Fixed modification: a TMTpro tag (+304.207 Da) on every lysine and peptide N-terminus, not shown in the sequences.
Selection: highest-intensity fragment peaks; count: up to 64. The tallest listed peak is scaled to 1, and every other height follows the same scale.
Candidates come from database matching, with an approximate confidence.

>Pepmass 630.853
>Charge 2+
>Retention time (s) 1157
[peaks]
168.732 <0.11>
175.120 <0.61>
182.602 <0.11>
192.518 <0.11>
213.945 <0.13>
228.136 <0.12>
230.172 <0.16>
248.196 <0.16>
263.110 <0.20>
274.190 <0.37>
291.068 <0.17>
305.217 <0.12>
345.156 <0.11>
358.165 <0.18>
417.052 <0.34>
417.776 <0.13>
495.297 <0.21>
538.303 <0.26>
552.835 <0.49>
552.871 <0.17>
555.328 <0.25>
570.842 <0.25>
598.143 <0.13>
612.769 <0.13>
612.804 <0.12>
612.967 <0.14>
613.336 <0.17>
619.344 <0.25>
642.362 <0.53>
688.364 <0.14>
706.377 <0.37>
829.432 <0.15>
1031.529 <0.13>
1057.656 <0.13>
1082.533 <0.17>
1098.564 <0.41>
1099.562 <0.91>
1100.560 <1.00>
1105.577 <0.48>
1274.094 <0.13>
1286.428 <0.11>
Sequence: QGESPPSVR
Posterior probability: 0.95
Modifications: only the fixed ones | Molecular formula: C47[13C]7H90N14[15N]2O18 | Theoretical neutral mass: 1259.6795 Da | Backbone bonds with an ion: 4 of 8 | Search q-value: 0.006 | Source protein: Testis-specific Y-encoded-like protein 1 (Tspyl1, O88852) | Location: 71-79 | Protein's organism: Mus musculus | Measured neutral mass: 1259.691 Da | Residues whose order the peaks leave open: Q1-E3, P5-S7
Interpreted peaks:
| m/z | ion |
|---|---|
| 175.12 | y1 |
| 274.19 | y2 |
| 305.22 | tag ion |
| 538.30 | y5-NH3 |
| 555.33 | y5 |
| 619.34 | b3 |
| 642.36 | y6 |
| 688.36 | b4-H2O |
| 706.38 | b4 |

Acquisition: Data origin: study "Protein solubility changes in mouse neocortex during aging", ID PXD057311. The biological material was derived from Mus musculus. Sample conditions: run type: fraction series; material: neocortex; fraction: basic pH fraction 30. The enzyme used for digestion was trypsin. Which instrument and fragmentation? Orbitrap Exploris 480 and HCD.